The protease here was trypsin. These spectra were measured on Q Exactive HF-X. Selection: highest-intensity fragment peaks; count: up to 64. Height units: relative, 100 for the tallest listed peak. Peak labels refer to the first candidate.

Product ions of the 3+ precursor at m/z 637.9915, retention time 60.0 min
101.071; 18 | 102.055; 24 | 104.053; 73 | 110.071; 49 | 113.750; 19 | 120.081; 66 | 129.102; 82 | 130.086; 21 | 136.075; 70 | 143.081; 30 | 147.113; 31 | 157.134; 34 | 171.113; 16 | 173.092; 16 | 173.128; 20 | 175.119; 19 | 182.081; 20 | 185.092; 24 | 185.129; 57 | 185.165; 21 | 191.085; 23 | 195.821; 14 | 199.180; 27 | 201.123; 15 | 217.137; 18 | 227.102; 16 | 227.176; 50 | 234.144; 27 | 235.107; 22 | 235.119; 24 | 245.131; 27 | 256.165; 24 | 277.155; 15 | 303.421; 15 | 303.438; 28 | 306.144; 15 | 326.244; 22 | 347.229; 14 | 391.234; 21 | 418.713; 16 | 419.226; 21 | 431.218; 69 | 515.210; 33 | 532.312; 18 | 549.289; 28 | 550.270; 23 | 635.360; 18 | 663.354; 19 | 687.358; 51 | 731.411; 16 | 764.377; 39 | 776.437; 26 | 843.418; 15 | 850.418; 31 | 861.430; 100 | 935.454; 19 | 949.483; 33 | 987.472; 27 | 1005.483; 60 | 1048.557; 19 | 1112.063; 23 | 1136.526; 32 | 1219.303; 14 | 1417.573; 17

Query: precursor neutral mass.
It is 1910.953 Da, since (m/z − 1.00728) × 3 gives that value.

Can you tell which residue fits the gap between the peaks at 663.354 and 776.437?
The difference is 113.083, which corresponds to leucine or isoleucine (L/I), residue mass 113.084.

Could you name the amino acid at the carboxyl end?
Lysine (K).

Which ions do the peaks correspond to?
- y1, 147.11
- y2, 234.14
- y3, 347.23
- y5, 549.29
- y7, 764.38
- y8, 861.43
- y8++, 431.22
- y10, 1005.48
- y11, 1136.53
- b2, 185.13
- b3, 256.17
- b4, 419.23
- b5, 532.31
- b6, 663.35
- b7, 776.44
- y1-H2O, 129.10
- y1-NH3, 130.09
- y8-H2O, 843.42
- y10-H2O, 987.47
- a2, 157.13
- a4, 391.23
- a6, 635.36
- internal AA, 143.08
- internal IS-CO, 173.13
- internal SP, 185.09
- internal IS, 201.12
- internal LM-CO, 217.14
- internal AY, 235.11
- internal LM, 245.13
- internal YL, 277.16
- internal AAY, 306.14
- internal PSQSD, 515.21
- imm Q, 101.07
- imm M, 104.05
- imm Y, 136.08

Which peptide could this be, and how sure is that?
{"LAAYLMLMGSPSQSDISK": "high"}